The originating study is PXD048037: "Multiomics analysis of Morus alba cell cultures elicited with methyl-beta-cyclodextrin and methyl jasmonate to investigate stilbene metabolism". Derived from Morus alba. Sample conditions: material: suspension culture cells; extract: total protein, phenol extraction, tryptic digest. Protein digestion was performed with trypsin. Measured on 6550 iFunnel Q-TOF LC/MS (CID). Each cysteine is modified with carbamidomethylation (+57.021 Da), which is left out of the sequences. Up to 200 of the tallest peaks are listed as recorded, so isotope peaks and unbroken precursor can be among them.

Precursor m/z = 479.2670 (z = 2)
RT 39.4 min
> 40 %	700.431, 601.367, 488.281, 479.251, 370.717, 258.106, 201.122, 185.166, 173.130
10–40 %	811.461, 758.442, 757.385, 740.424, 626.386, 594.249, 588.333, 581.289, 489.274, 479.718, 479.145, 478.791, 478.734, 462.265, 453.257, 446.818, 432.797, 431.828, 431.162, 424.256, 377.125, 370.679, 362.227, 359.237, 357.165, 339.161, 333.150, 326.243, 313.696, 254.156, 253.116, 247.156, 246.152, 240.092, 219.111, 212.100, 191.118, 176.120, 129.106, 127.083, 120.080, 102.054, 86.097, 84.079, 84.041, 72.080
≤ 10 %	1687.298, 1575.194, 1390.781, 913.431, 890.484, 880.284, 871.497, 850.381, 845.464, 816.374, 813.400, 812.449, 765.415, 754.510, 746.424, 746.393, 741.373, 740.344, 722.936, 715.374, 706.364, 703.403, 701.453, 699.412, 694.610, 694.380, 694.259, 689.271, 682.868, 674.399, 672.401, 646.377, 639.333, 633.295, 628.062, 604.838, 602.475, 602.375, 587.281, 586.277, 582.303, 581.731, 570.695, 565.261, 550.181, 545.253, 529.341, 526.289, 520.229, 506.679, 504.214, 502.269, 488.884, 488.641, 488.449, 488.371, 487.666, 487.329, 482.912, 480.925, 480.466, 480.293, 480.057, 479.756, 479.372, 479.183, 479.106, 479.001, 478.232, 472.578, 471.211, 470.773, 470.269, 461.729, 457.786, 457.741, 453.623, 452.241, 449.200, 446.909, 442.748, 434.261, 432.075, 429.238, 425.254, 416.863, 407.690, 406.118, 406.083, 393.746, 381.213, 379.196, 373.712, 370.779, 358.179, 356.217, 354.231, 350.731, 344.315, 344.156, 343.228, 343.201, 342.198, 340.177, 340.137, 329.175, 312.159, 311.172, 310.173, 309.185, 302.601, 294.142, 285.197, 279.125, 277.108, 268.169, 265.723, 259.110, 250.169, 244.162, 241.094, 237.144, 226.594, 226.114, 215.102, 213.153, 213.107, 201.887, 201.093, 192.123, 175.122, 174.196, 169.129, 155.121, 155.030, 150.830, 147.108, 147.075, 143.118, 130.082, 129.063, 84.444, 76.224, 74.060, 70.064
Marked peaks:
* 488.281 = y4
* 258.106 = b2
* 700.431 = y6
* 601.367 = y5
* 339.161 = b3-H2O
* 86.097 = immonium L/I
* 359.237 = y3
* 102.054 = a1
* 72.080 = immonium V
* 811.461 = y7-NH3
* 246.152 = y2
* 581.289 = b5-H2O
* 240.092 = b2-H2O
* 602.375 = y5 isotope
* 342.198 = internal VIE
* 329.175 = a3
* 175.122 = y1
* 356.217 = internal IEI
* 470.269 = p-H2O++
* 259.110 = b2 isotope
* 343.201 = internal VIE isotope
* 765.415 = b7-H2O
* 694.380 = b6-H2O
* 452.241 = b4-H2O
Match: EQVIEIAR
ID confidence: good, 90%
Close rivals: none
Modified residues: none
Elemental formula: C41H72N12O14
Monoisotopic mass: 956.5291 Da
Error: -10.1 ppm